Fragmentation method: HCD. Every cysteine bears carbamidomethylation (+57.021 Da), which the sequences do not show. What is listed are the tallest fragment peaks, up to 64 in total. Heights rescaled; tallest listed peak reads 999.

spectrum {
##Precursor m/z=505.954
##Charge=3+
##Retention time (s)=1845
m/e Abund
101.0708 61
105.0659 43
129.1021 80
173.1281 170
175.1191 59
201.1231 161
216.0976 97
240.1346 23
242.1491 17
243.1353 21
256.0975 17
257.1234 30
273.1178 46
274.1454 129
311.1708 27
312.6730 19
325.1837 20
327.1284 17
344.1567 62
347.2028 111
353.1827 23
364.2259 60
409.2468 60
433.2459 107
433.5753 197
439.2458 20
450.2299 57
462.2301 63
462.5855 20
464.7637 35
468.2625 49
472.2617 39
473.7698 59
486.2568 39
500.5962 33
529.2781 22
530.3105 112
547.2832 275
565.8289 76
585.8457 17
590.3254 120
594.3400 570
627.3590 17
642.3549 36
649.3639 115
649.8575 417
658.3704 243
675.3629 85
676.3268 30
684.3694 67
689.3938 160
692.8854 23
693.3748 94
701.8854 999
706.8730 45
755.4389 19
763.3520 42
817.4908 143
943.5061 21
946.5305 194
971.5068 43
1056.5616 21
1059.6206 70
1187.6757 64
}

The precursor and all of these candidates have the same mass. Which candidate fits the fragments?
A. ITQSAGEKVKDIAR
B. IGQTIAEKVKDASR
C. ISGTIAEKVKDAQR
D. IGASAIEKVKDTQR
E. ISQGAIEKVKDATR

Best fit: E

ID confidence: 99%
Ion assignments:
101.0708 imm(Q)
173.1281 a_2
175.1191 y_1
201.1231 b_2
216.0976 internal SQ
242.1491 internal GAI
243.1353 internal IE
257.1234 internal QGA
273.1178 internal SQG
311.1708 b_3-H2O
344.1567 internal SQGA
347.2028 y_3
409.2468 y_7++
439.2458 y_12+++
462.2301 y_4
464.7637 y_8-H2O++
468.2625 y_13+++
473.7698 y_8++
530.3105 y_9++
565.8289 y_10++
590.3254 y_5
594.3400 y_11++
649.3639 y_12-H2O++
649.8575 y_12-NH3++
658.3704 y_12++
689.3938 y_6
692.8854 y_13-H2O++
693.3748 y_13-NH3++
701.8854 y_13++
817.4908 y_7
946.5305 y_8
1059.6206 y_9
1187.6757 y_11